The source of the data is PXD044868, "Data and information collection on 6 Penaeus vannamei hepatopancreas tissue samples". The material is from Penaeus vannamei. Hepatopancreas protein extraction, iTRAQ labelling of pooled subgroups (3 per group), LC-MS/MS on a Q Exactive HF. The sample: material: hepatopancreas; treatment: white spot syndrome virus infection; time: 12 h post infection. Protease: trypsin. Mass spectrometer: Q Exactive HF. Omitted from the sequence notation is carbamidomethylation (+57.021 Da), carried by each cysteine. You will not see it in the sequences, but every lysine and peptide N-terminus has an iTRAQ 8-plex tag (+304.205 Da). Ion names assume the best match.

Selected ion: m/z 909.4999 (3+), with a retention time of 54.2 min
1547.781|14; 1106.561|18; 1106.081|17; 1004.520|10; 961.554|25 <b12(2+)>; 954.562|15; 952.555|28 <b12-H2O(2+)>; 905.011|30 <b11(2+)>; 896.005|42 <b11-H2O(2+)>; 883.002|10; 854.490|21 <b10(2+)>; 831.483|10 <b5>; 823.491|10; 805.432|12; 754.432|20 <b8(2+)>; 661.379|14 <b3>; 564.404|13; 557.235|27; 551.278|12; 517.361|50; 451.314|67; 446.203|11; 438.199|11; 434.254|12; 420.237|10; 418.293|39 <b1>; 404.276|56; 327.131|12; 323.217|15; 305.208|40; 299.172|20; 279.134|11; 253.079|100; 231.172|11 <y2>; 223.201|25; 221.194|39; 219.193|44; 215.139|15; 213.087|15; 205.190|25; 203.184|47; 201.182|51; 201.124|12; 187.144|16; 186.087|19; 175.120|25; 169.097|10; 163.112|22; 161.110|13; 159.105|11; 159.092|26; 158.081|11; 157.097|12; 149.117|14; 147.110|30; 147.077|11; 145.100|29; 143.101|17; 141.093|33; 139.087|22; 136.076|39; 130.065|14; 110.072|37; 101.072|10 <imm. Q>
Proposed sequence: LQDAVEKDTVTIPDGGFTIV
Confidence: moderate, 80%
Could also be: nothing close